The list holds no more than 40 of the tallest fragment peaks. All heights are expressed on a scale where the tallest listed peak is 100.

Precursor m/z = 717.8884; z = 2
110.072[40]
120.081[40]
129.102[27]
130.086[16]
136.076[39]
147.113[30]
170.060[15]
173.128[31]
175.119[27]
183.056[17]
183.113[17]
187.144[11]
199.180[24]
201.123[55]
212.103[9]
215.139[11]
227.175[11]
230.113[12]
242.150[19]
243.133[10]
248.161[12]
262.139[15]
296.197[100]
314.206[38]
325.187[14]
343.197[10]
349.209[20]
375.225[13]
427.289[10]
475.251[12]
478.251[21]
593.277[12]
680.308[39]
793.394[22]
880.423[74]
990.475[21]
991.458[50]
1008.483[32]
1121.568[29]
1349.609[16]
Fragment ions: [(147.11, "y(1) +K"), (248.16, "y(2) +T"), (349.21, "y(3) +T"), (478.25, "y(4) +E"), (593.28, "y(5) +D"), (680.31, "y(6) +S"), (793.39, "y(7) +L"), (880.42, "y(8) +S"), (1008.48, "y(9) +Q"), (1121.57, "y(10) +L"), (201.12, "b(2) +LS"), (314.21, "b(3) +L"), (427.29, "b(4) +L"), (129.10, "y(1)-H2O"), (130.09, "y(1)-NH3"), (990.48, "y(9)-H2O"), (991.46, "y(9)-NH3"), (183.11, "b(2)-H2O"), (296.20, "b(3)-H2O"), (173.13, "a(2)"), (199.18, "internal-LL-CO"), (227.18, "internal-LL"), (242.15, "internal-LQ")]
Possible sequences:
  LSLLQSLSDETTK, probability 0.99
Elemental formula: C61H107N15O24 | Error: +0.6 ppm | Share of listed intensity explained: 70% | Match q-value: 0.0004 | Measured neutral mass: 1433.762 Da

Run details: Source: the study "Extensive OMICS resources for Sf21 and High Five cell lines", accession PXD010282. Organisms in this study: Spodoptera frugiperda and Trichoplusia ni. The sample: strain: Sf21; material: cells; extract: tryptic peptides, high pH reversed-phase prefractionated; method: MaxQuant Andromeda peak list, HCD FTMS. Protein cleavage by trypsin. Note that fragments of known charge are reported as if singly charged.